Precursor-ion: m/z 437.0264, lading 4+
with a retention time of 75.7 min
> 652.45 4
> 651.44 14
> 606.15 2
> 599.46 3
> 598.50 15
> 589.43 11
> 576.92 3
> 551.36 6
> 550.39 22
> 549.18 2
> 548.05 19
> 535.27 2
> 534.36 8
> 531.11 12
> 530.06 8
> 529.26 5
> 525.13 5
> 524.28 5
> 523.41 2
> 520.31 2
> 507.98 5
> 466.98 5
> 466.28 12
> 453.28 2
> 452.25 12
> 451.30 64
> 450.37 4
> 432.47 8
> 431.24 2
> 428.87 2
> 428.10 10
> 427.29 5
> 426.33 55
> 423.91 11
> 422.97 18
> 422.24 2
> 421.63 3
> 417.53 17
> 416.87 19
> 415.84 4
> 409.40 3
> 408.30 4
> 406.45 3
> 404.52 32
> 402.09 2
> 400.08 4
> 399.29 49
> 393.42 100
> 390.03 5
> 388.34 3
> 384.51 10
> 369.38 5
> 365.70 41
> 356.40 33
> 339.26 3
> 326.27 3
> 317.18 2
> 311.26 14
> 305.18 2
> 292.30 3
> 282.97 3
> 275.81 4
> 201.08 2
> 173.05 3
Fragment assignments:
  451.30 y1
  550.39 y2
  651.44 y3
  466.28 b3 2+
  548.05 b4 2+
  365.70 b4 3+
  598.50 b5 2+
  589.43 b5-H2O 2+
  452.25 y1 M+1
  551.36 y2 M+1
  652.45 y3 M+1
Top hit: [TMTpro]-K[TMTpro]HGYTVK[TMTpro] [0.98]
Mods: a TMTpro tag on the N-terminus, a TMTpro tag on K1 and a TMTpro tag on K7; Theoretical neutral mass: 1744.0817 Da; Error: -3.0 ppm; Explained intensity: 30%; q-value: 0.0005; From protein: Sulfate transporter (SLC26A2, P50443); Species: Homo sapiens; Measured neutral mass: 1744.076 Da; Stretches of unproven order: K1-G3

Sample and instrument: Organism(s): Homo sapiens. Recorded for this sample: strain: HEK293A; material: cells; extract: streptavidin pulldown of biotinylated proteins; multiplexed conditions: Galphaq(Q209L)-TurboID, Galphaq(wild type)-TurboID, TurboID-CaaX control. The protease used was trypsin. Spectra were recorded on Orbitrap Fusion using CID fragmentation. Fragment masses are of low resolution, good to about 0.5 m/z.